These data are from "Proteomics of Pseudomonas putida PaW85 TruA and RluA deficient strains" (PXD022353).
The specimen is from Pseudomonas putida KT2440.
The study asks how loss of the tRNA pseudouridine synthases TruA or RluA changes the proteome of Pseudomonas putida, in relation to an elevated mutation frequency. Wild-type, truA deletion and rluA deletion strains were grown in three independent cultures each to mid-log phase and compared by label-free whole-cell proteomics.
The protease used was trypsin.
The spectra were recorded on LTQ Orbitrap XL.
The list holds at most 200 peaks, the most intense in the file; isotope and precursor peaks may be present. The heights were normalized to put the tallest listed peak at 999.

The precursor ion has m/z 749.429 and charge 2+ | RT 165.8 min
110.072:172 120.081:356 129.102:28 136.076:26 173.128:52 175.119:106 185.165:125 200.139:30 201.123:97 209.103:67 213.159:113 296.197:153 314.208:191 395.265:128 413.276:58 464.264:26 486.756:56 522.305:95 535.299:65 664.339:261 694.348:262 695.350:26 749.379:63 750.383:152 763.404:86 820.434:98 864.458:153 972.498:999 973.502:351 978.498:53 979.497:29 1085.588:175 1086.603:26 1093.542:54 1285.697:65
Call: LVTVLPEEIEVTR, 90%
Chemical formula: C67H116N16O22; Share of listed intensity explained: 56%; Backbone bonds with an ion: 5 of 12; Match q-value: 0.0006; Precursor neutral mass: 1496.843 Da; Order taken from the database: L1-V2, P6-T12
Peak annotations: 173.128 internal-VT-CO; 175.119 y1; 185.165 a2; 201.123 internal-VT; 213.159 b2; 296.197 b3-H2O; 314.208 b3; 395.265 b4-H2O; 413.276 b4; 486.756 y8++; 972.498 y8; 973.502 y8 13C; 1085.588 y9; 1285.697 y11